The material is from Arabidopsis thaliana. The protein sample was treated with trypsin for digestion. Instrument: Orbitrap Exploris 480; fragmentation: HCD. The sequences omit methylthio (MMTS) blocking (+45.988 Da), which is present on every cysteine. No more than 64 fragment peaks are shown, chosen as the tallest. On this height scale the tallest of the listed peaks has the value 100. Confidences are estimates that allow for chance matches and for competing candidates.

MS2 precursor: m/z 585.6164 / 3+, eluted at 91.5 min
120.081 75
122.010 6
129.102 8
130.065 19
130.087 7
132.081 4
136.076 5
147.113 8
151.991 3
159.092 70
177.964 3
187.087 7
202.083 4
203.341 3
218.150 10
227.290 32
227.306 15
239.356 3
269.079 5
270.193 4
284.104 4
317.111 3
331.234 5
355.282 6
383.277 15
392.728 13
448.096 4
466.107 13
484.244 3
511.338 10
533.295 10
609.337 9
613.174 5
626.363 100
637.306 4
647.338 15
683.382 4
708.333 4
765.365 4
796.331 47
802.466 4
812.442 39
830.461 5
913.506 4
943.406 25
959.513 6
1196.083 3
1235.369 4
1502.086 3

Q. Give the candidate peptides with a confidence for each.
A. RLIQDWFCNSDIAK (0.99)

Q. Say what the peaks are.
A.
147.113  y1 +K
218.150  y2 +A
331.234  y3 +I
533.295  y5 +SD
647.338  y6 +N
796.331  y7 +C
943.406  y8 +F
270.193  b2 +RL
383.277  b3 +I
511.338  b4 +Q
626.363  b5 +D
812.442  b6 +W
959.513  b7 +F
129.102  y1-H2O
130.087  y1-NH3
609.337  b5-NH3
355.282  a3
202.083  NS internal
317.111  NSD internal
466.107  CNSD internal
120.081  imm. F
159.092  imm. W

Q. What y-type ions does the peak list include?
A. y1, y2, y3, y5, y6, y7 and y8.

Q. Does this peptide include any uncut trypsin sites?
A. Yes, 1: after R1.

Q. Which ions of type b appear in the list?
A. b2, b3, b4, b5, b6 and b7.

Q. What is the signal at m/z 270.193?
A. Ion: b2. m/z: 270.193. Corresponds to the first 2 residues (RL), charge 1+.